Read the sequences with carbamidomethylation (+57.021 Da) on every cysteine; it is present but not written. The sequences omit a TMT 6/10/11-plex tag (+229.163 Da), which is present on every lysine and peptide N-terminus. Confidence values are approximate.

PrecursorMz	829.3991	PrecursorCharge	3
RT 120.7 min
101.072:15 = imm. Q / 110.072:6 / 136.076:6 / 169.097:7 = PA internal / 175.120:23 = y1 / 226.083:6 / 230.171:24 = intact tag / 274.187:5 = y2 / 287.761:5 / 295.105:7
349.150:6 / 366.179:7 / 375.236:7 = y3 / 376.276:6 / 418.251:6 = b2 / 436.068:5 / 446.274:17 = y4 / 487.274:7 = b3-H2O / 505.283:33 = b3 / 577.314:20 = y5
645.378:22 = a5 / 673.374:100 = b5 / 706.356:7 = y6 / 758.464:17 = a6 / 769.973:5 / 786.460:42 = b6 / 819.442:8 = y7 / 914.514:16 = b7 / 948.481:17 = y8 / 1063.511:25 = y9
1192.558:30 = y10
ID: TSSPAIQNS[Phospho]VEDELEMATVR
Est. probability: 99%
PTMs: phosphorylation on S9; Matched intensity: 89%; Bonds covered: 15 of 19; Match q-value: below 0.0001; From protein: Kv channel-interacting protein 4 (Kcnip4, Q6PHZ8); Location: 48-67; Species: Mus musculus; Measured neutral mass: 2485.175 Da; Residues whose order the peaks leave open: T1-S2, P4-A5, N8-V10

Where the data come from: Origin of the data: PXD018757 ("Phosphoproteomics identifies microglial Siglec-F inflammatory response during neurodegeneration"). Origin (species): Mus musculus. Digest: trypsin. The fragmentation method was HCD.